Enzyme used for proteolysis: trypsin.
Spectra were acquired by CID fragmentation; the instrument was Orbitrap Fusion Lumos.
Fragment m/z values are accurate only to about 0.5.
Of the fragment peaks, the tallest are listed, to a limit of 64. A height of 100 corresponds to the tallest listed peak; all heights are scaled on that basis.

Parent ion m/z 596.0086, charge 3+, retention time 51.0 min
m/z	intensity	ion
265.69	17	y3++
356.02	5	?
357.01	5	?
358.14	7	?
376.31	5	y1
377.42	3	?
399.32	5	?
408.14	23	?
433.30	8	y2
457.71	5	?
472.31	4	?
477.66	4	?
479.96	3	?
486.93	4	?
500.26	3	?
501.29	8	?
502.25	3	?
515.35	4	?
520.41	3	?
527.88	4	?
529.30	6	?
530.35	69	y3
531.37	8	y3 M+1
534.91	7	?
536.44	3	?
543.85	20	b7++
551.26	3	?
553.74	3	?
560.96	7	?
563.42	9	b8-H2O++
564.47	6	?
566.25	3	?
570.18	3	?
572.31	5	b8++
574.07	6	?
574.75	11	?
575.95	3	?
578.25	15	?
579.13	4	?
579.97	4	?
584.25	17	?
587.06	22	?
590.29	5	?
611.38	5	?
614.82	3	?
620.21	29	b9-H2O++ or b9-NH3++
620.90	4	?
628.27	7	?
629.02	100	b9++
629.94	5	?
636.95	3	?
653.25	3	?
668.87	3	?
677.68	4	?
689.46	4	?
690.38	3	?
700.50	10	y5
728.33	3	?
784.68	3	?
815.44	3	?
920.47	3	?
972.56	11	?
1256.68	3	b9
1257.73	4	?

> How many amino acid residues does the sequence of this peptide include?
Peptide length = 12 residues.

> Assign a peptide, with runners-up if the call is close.
EK(tmt)QDEQVGLPGK(tmt)
Match confidence: very strong, 99%

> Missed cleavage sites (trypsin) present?
Missed cleavage count: 1; located after K2.

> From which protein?
DNA topoisomerase 2-alpha (TOP2A, P11388), residues 1185 to 1196.